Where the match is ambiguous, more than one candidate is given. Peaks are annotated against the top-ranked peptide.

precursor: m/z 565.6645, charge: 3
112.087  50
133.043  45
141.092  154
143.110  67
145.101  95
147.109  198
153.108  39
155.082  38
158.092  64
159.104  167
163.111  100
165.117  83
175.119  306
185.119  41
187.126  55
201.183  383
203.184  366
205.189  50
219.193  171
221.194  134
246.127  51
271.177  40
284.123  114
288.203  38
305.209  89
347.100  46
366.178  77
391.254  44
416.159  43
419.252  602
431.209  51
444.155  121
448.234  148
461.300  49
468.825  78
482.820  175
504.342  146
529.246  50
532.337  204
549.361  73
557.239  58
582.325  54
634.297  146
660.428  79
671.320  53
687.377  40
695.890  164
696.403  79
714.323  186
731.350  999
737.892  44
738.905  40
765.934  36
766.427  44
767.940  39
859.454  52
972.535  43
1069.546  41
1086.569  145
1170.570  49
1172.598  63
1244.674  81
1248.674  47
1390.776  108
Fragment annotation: {"112.09": "imm(R-17)", "133.04": "imm(C(cam))", "155.08": "internal PG", "158.09": "y1-17", "175.12": "y1", "271.18": "y2-17", "284.12": "internal PGE", "288.20": "y2", "347.10": "internal GEC(+57.02)", "366.18": "y6^2", "391.25": "a1", "419.25": "b1", "431.21": "y3-17", "444.16": "internal PGEC(+57.02)", "448.23": "y3", "482.82": "b3^2", "504.34": "a2", "532.34": "b2", "557.24": "internal PGEC(+57.02)L", "582.33": "y7^2", "634.30": "y5", "695.89": "b7-17^2", "714.32": "y6-17", "731.35": "y6", "1390.78": "b7-17"}
Putative peptide: (+304.21)-NLK(+304.21)PGEC(+57.02)LR
Reliability: 99%
Modified residues: an iTRAQ 8-plex tag on the N-terminus, an iTRAQ 8-plex tag on K3 and carbamidomethylation on C7
Elemental formula: C59[13C]14H127N21[15N]2O20S
Calculated monoisotopic mass: 1693.9759 Da
Matched intensity: 53%
Peptide ends: one end was not made by the enzyme

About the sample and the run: The sample was obtained from Capra hircus. Enzymatic digestion was performed using trypsin. Data were collected on Q Exactive HF.